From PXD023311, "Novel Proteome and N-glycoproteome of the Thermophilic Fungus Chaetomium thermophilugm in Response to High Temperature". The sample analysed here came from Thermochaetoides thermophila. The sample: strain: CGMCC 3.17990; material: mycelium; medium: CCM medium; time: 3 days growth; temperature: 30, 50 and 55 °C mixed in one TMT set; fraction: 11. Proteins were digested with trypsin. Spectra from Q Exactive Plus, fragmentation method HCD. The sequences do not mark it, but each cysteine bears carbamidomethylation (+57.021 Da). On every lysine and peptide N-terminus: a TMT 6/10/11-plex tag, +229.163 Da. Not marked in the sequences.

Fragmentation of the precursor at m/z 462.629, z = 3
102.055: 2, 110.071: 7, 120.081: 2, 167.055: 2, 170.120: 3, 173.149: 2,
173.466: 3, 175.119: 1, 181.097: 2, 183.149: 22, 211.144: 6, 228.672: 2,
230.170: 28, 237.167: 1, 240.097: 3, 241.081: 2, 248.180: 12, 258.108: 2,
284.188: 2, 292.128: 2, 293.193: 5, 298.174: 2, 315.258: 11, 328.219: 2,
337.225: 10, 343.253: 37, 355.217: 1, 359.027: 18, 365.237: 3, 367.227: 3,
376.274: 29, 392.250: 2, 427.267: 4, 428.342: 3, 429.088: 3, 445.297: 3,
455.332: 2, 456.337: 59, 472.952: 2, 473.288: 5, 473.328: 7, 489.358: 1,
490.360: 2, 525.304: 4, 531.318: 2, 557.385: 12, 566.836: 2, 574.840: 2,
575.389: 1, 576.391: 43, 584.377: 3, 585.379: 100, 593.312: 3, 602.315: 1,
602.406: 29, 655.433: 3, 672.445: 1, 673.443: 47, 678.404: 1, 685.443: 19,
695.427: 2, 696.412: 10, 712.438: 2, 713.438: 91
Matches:
* ILEQPLSK, 99%
Elemental formula: C58[13C]8H114N12[15N]2O17; Bonds covered: 6 of 7; Protein: Putative curved DNA-binding protein (CTHT_0023380, G0S4S7); Protein positions: 376-383; Measured neutral mass: 1384.865 Da
Identified fragments:
102.055: 2 "E immonium", 110.071: 7 "?", 120.081: 2 "?", 167.055: 2 "?", 170.120: 3 "?", 173.149: 2 "?",
173.466: 3 "?", 175.119: 1 "?", 181.097: 2 "?", 183.149: 22 "int. PL-CO", 211.144: 6 "int. PL", 228.672: 2 "?",
230.170: 28 "whole tag", 237.167: 1 "?", 240.097: 3 "int. EQ-H2O", 241.081: 2 "?", 248.180: 12 "?", 258.108: 2 "int. EQ",
284.188: 2 "?", 292.128: 2 "?", 293.193: 5 "?", 298.174: 2 "int. PLS", 315.258: 11 "a1", 328.219: 2 "y4-H2O++",
337.225: 10 "y4++", 343.253: 37 "b1", 355.217: 1 "?", 359.027: 18 "?", 365.237: 3 "?", 367.227: 3 "?",
376.274: 29 "y1", 392.250: 2 "y5-H2O++", 427.267: 4 "?", 428.342: 3 "a2", 429.088: 3 "?", 445.297: 3 "y2-H2O",
455.332: 2 "?", 456.337: 59 "b2", 472.952: 2 "?", 473.288: 5 "?", 473.328: 7 "?", 489.358: 1 "?",
490.360: 2 "?", 525.304: 4 "?", 531.318: 2 "?", 557.385: 12 "a3", 566.836: 2 "?", 574.840: 2 "?",
575.389: 1 "?", 576.391: 43 "y3", 584.377: 3 "?", 585.379: 100 "b3", 593.312: 3 "?", 602.315: 1 "?",
602.406: 29 "?", 655.433: 3 "y4-H2O", 672.445: 1 "?", 673.443: 47 "y4", 678.404: 1 "?", 685.443: 19 "a4",
695.427: 2 "b4-H2O", 696.412: 10 "b4-NH3", 712.438: 2 "?", 713.438: 91 "b4"